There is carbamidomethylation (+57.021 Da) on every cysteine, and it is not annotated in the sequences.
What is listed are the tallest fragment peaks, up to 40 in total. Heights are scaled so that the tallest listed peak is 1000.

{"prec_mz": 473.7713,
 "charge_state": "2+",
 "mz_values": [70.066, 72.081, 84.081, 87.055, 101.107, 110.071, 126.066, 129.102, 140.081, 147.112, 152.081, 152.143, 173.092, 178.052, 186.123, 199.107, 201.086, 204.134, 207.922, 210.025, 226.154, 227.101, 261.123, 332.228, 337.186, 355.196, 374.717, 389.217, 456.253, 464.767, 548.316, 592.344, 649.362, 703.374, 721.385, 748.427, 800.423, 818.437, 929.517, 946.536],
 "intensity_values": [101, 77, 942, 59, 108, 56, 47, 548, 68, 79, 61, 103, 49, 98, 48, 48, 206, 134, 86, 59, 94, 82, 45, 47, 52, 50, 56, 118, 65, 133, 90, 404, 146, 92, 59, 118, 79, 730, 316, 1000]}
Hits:
- KPEPYKGK (0.99)
Elemental formula: C44H71N11O12; Theoretical neutral mass: 945.5284 Da; Matched intensity: 71%; Backbone bonds with an ion: 6 of 7; Taxon: Flavobacterium johnsoniae; Observed mass: 945.528 Da; Order not shown by the fragments: P4-Y5
Peak identities: precursor = 946.536 | immonium K-NH3 = 84.081 | y(7) = 818.437 | y(1)-H2O = 129.102 | y(5) = 592.344 | y(2) = 204.134 | precursor-H2O^2 = 464.767 | int(PYK) = 389.217 | a(1) = 101.107 | immonium P = 70.066 | b(2) = 226.154 | y(6)-H2O = 703.374 | y(1) = 147.112 | b(7) = 800.423 | y(6) = 721.385 | b(3)-H2O = 337.186 | b(3) = 355.196 | y(2)-H2O = 186.123 | y(3) = 332.228

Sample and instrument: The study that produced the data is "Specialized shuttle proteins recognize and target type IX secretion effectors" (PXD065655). Derived from Flavobacterium johnsoniae. The proteins had been digested by trypsin. Acquired on Q Exactive Plus. Fragment peaks have been charge-reduced to 1+ wherever their charge could be determined.